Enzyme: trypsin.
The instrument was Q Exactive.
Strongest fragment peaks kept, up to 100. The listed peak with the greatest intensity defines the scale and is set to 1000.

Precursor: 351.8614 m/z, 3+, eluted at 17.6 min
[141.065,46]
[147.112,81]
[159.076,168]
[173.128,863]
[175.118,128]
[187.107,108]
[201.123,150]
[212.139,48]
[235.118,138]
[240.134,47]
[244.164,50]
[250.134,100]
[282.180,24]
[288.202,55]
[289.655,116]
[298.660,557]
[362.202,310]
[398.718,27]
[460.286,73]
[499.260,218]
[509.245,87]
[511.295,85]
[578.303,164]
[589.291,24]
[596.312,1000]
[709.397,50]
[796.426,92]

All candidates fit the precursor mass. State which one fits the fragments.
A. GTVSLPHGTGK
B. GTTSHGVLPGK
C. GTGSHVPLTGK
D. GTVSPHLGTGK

The answer is A, GTVSLPHGTGK. Match counts for b and y ions: 10 for A, 2 for B, 2 for C and 6 for D.

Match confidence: 0.99
Explained peaks:
147.112 → y1
362.202 → y4
499.260 → y5
250.134 → y5(2+)
596.312 → y6
298.660 → y6(2+)
709.397 → y7
796.426 → y8
398.718 → y8(2+)
159.076 → b2
187.107 → y2-17
578.303 → y6-18
289.655 → y6-18(2+)
141.065 → b2-18
240.134 → b3-18
173.128 → internal TV-28
201.123 → internal TV
235.118 → internal PH